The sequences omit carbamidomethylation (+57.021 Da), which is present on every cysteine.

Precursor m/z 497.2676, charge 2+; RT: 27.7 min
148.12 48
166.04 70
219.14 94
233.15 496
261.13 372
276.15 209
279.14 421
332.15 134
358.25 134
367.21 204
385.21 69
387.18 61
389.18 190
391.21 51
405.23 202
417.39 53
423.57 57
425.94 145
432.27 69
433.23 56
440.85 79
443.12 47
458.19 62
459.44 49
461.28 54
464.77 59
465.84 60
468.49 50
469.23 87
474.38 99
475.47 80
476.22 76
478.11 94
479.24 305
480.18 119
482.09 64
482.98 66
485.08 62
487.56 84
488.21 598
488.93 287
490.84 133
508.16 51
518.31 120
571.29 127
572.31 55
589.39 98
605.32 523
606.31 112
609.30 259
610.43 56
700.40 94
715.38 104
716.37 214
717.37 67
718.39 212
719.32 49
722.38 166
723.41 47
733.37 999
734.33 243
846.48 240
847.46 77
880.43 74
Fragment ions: 148.12 y1, 276.15 y2, 405.23 y3, 518.31 y4, 605.32 y5, 733.37 y6, 367.21 y6++, 880.43 y7, 440.85 y7++, 261.13 b2, 389.18 b3, 476.22 b4, 589.39 b5, 718.39 b6, 846.48 b7, 387.18 y3-H2O, 715.38 y6-H2O, 716.37 y6-NH3, 458.19 b4-H2O, 571.29 b5-H2O, 700.40 b6-H2O, 233.15 a2, 488.21 parent-H2O++, 606.31 y5 isotope, 717.37 y6-NH3 isotope, 719.32 b6 isotope, 734.33 y6 isotope, 847.46 b7 isotope
Possible sequences: {"LFQSIEKE": "confident"}
Precursor mass error: +2.8 ppm; Bond coverage: 7 of 7; Observed mass: 992.521 Da; Specificity: one end was not made by the enzyme; Order taken from the database: none

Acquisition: Recorded for this sample: run type: standard; material: synthetic tryptic peptide pool. Precursors were fragmented using CID; instrument: Orbitrap Fusion ETD. Fragment m/z values are accurate only to about 0.5. The sample consists of synthetic peptides.